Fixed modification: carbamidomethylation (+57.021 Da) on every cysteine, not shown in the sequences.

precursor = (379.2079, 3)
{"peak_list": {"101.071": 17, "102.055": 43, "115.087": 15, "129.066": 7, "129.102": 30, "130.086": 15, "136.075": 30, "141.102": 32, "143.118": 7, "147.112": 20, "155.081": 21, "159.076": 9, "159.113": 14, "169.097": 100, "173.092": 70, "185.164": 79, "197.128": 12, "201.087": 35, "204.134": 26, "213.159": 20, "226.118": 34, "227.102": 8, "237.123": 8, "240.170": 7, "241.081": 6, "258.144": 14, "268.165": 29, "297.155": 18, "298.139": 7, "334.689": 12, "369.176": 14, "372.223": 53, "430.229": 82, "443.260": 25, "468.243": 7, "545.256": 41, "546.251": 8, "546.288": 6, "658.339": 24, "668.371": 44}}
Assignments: 147.112 -> y(1), 372.223 -> y(3), 443.260 -> y(4), 668.371 -> y(6), 334.689 -> y(6)^2+, 201.087 -> b(2), 298.139 -> b(3), 369.176 -> b(4), 468.243 -> b(5), 129.102 -> y(1)-H2O, 130.086 -> y(1)-NH3, 258.144 -> y(2)-NH3, 173.092 -> a(2), 268.165 -> internal PAV, 297.155 -> internal PQA, 101.071 -> imm. Q, 102.055 -> imm. E
Interpretation: AEPAVPQAPQK
Assignment confidence: 0.99
Mods: none | Precursor mass error: -1.3 ppm | Share of listed intensity explained: 43% | Measured neutral mass: 1134.602 Da

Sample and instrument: The sample was prepared from Homo sapiens. The sample: method: strong cation exchange fractionation; extract: strong cation exchange peptide fraction; fraction: SCX fraction 2. Proteins were subjected to digestion with trypsin. Fragmented using HCD.